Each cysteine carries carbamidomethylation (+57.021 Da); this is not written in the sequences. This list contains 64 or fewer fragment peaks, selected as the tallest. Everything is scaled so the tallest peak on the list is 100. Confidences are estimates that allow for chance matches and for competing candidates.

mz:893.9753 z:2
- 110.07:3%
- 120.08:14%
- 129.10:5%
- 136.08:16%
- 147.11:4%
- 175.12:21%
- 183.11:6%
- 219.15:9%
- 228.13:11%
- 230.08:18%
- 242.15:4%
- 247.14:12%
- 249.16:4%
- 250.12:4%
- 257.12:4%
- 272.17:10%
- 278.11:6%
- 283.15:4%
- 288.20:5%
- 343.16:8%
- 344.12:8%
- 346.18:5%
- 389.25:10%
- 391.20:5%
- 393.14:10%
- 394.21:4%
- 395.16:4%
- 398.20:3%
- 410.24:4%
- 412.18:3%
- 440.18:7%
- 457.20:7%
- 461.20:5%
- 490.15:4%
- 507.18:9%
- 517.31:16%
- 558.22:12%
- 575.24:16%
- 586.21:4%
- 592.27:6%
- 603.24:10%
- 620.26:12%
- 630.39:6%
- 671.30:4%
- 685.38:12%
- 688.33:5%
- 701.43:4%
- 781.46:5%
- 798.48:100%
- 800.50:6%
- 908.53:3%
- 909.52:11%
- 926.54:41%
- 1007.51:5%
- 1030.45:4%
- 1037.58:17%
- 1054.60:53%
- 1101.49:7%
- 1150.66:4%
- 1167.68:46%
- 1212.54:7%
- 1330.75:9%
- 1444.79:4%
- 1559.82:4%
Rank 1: LNDNYLQQPAIQTIR (very high, 99%)
Matched intensity: 74%; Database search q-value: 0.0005; Peptide ends: one end was not made by the enzyme; Order not shown by the fragments: L1-N2
Identified fragments:
  136.08 imm Y
  175.12 y1
  228.13 b2
  230.08 int(ND)
  242.15 int(LQ)
  250.12 int(NY-CO)
  257.12 int(QQ)
  278.11 int(NY)
  288.20 y2
  343.16 b3
  344.12 int(NDN)
  389.25 y3
  391.20 int(NYL)
  393.14 int(DNY)
  410.24 int(QPAI)
  440.18 b4-NH3
  457.20 b4
  507.18 int(NDNY)
  517.31 y4
  592.27 a5
  603.24 b5-NH3
  620.26 b5
  630.39 y5
  701.43 y6
  781.46 y7-NH3
  798.48 y7
  908.53 y8-H2O
  909.52 y8-NH3
  926.54 y8
  1037.58 y9-NH3
  1054.60 y9
  1150.66 y10-NH3
  1167.68 y10
  1330.75 y11
  1444.79 y12
  1559.82 y13

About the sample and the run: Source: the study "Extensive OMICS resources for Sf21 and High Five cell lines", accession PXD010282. The study's record names Spodoptera frugiperda and Trichoplusia ni. Proteins were cut into peptides with trypsin. Peaks come from MaxQuant's processed lists, in which most multiply charged fragments are given as 1+.